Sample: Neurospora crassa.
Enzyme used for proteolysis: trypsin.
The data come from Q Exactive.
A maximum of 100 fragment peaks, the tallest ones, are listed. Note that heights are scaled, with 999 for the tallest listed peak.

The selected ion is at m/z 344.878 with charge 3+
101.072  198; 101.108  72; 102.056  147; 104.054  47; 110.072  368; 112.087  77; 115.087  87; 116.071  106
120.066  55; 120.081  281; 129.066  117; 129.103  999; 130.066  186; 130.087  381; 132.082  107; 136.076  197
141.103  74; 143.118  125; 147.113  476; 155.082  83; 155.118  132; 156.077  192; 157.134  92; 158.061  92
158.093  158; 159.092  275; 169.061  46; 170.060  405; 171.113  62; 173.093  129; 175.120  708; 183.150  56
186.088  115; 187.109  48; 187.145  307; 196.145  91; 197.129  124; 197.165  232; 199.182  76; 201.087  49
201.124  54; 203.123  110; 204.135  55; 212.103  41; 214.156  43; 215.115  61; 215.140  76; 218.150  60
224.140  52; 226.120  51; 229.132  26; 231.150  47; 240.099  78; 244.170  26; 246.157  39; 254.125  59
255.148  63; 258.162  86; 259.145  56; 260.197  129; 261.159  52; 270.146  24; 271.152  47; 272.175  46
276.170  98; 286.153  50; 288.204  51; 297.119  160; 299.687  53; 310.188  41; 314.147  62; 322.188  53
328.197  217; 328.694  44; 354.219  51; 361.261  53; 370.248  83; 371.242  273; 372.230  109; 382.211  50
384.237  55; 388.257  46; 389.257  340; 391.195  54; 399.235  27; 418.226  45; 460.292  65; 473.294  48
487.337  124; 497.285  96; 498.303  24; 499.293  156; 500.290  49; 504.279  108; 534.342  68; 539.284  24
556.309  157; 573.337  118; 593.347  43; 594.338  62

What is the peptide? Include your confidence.
- KFLAGQQLK: 0.99

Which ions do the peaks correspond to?
y1: 147.113
y2: 260.197
y3: 388.257
y5: 573.337
b2: 276.170
b3: 389.257
b4: 460.292
y1-H2O: 129.103
y1-NH3: 130.087
y3-H2O: 370.248
y4-H2O: 498.303
y5-NH3: 556.309
b2-H2O: 258.162
b2-NH3: 259.145
b3-H2O: 371.242
b3-NH3: 372.230
b5-NH3: 500.290
a1: 101.108
a3: 361.261
GQQ internal: 314.147
imm. Q: 101.072
imm. F: 120.081

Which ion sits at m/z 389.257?
The peak at m/z 389.257 is the ion b3, which here means the first 3 residues (KFL), charge 1+.

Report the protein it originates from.
D-isomer specific 2-hydroxyacid dehydrogenase (NCU09783, Q7S5T8), residues 326 to 334.

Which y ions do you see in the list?
y1, y2, y3 and y5.

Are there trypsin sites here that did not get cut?
Yes; the enzyme missed 1, after K1.